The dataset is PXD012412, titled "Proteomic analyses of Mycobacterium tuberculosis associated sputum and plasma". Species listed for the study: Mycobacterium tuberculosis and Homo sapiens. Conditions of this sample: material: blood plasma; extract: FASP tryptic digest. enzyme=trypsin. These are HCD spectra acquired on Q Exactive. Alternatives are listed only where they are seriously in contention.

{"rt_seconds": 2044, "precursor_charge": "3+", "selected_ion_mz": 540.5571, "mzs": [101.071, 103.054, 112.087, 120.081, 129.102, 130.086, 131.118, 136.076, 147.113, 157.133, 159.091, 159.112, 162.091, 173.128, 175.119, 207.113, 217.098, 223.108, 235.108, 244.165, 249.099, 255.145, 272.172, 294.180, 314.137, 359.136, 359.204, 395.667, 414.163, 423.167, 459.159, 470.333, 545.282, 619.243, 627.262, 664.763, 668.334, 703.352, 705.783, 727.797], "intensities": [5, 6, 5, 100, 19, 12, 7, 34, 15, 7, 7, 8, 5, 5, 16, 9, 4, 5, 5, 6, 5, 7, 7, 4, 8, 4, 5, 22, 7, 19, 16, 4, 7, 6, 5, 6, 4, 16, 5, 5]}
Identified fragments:
m/z 175.119: y1 +R
m/z 272.172: y2 +P
m/z 359.204: y3 +S
m/z 545.282: y4 +W
m/z 703.352: y6 +GT
m/z 235.108: b2 +FS
m/z 255.145: y2-NH3
m/z 727.797: y13-H2O++
m/z 217.098: b2-H2O
m/z 207.113: a2
m/z 101.071: imm(Q)
m/z 112.087: imm(R-NH3)
m/z 120.081: imm(F)
m/z 159.091: imm(W)
Best match: FSAIC[Carbamidomethyl]QGDGTWSPR plus a calcium ion in place of two protons (+37.947 Da), site not determined
Probability correct: 0.40
Precursor neutral mass: 1618.649 Da